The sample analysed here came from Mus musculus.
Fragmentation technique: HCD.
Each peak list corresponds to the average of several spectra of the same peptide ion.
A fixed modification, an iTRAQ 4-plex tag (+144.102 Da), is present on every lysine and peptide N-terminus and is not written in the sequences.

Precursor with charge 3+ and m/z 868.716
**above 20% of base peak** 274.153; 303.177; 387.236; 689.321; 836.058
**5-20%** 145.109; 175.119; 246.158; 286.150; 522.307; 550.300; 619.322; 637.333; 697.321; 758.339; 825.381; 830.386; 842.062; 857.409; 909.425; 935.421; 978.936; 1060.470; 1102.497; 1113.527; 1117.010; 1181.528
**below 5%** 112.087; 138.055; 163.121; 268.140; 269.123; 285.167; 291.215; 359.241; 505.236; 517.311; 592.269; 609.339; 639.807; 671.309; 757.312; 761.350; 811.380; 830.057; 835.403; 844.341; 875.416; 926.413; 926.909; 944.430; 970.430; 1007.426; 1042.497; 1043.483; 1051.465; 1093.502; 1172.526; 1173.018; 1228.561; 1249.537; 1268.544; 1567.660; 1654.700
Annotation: {"y1+ +R": 175.119, "y2+ +Q": 303.177, "y4+ +SD": 505.236, "y5+ +S": 592.269, "y6+ +P": 689.321, "b1+ +E": 274.153, "b2+ +L": 387.236, "b3+ +Y": 550.300, "b4+ +S": 637.333, "b10++": 639.807, "b11++ +D": 697.321, "b13++ +AG": 761.350, "b14++ +Q": 825.381, "y2-H2O+": 285.167, "y2-NH3+": 286.150, "y6-H2O+": 671.309, "y7-H3PO4+": 758.339, "y8-H3PO4+": 857.409, "y10-H3PO4+": 1042.497, "y11-H3PO4+": 1113.527, "y12-H3PO4+": 1228.561, "y18-H3PO4++": 935.421, "y19-H3PO4++": 978.936, "y20-H3PO4++": 1060.470, "y21-H3PO4++": 1117.010, "b4-H2O+": 619.322, "b16-H3PO4++": 909.425, "b20-H3PO4++": 1102.497, "a1+": 246.158, "a2+": 359.241, "a3+": 522.307, "a4+": 609.339, "parent-H3PO4+++": 836.058, "imm. R-NH3": 112.087, "intact tag": 145.109, "y10-H3PO4+ isotope": 1043.483}
Hits:
* ELYSPSGERDDAGQVS[+79.9663]PSSDQR | 0.99
Mods: phosphorylation on S16; Chemical formula: C100[13C]3H163N31[15N]O45P; Calculated monoisotopic mass: 2603.1259 Da; Organism: Mus musculus; Order taken from the database: P5-D10, A12-G13, V15-S16, S19-D20